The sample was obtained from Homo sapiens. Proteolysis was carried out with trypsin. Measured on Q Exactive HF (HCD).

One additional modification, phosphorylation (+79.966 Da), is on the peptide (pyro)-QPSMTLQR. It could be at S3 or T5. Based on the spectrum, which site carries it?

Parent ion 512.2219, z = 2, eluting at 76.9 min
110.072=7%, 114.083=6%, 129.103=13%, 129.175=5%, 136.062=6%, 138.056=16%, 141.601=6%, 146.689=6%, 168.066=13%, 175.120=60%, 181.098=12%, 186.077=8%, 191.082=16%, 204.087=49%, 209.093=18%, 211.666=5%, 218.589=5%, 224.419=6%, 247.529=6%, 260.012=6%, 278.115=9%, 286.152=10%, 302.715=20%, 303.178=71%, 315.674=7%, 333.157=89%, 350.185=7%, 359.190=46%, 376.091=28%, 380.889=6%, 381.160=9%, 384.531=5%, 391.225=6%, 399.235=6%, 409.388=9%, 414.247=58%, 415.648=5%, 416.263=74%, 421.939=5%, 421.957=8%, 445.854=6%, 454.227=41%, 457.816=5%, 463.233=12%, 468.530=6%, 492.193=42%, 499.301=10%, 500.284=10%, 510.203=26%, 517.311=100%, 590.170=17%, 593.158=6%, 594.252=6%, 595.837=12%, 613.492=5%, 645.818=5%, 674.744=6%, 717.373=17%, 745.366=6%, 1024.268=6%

It is S3, and not T5, that fits b3 at 376.091 and y4 at 517.311. The site is S3, that is, (pyro)-QPS(ph)MTLQR.

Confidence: 99%
Annotation: 175.120 = y1 | 181.098 = a2 | 191.082 = b2-H2O | 209.093 = b2 | 278.115 = b3-H3PO4 | 286.152 = y2-NH3 | 303.178 = y2 | 315.674 = y5-H2O²⁺ | 359.190 = y6-H3PO4²⁺ | 376.091 = b3 | 399.235 = y3-NH3 | 416.263 = y3 | 463.233 = parent-H3PO4²⁺ | 499.301 = y4-H2O | 500.284 = y4-NH3 | 510.203 = b5-H3PO4 | 517.311 = y4 | 590.170 = b5-H2O | 717.373 = y6-H3PO4